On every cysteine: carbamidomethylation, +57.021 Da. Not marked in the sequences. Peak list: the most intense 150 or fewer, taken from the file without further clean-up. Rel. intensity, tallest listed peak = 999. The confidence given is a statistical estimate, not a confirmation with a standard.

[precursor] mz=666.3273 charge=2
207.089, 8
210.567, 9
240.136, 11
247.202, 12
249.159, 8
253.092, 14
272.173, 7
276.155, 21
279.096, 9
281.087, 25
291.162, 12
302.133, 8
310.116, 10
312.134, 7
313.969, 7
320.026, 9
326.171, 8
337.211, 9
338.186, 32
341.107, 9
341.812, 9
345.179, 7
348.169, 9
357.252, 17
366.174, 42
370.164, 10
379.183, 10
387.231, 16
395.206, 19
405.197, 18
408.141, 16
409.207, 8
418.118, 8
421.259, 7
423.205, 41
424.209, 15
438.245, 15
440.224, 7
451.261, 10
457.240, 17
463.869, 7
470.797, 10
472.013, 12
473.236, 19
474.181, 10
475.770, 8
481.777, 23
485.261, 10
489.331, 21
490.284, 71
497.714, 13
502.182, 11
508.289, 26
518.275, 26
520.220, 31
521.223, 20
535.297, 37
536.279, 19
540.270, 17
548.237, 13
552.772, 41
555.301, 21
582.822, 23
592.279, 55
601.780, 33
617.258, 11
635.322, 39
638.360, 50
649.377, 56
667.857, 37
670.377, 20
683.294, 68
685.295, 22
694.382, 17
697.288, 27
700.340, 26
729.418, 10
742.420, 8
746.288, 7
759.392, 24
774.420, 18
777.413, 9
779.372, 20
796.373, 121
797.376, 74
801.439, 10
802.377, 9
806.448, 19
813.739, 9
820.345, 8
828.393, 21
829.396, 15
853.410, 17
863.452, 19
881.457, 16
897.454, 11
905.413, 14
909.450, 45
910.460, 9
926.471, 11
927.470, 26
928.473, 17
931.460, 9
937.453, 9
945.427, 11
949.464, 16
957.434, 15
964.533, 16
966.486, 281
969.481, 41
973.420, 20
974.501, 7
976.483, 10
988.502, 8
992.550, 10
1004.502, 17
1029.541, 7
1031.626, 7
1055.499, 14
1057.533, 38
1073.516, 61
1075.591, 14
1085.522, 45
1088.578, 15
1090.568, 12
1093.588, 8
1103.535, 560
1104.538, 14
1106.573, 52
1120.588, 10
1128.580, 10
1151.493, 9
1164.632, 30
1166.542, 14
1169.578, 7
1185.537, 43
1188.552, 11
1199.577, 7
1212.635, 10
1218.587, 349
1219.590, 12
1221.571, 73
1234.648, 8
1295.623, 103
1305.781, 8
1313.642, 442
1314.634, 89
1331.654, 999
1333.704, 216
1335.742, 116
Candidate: IN[Deamidated]HGILYDEEK - probable
Mods: deamidation on N2 | Calculated mass: 1330.6405 Da | Intensity explained: 52% | Backbone bonds with an ion: 10 of 10 | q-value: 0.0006 | Measured neutral mass: 1330.640 Da | Order not shown by the fragments: none
Assigned peaks: y2 (276.155), internal N[Deamidated]HG (310.116), a3 (338.186), b3-H2O (348.169), b3 (366.174), a4 (395.206), y3 (405.197), internal YDE (408.141), b4 (423.205), b4+i (424.209), a5 (508.289), b5-H2O (518.275), y4 (520.220), internal LYDE (521.223), b5 (536.279), b6 (649.377), y5 (683.294), y6 (796.373), y6+i (797.376), y7 (909.450), y7+i (910.460), b8 (927.470), b8+i (928.473), y8-NH3 (949.464), y8 (966.486), y9-H2O (1085.522), y9 (1103.535), y9+i (1104.538), b10 (1185.537), y10 (1218.587), y10+i (1219.590), p (1331.654)

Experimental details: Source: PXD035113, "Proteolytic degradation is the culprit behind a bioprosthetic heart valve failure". Sample origin: Homo sapiens. Digestion of the proteins employed trypsin. Mass spectrometer used: maXis.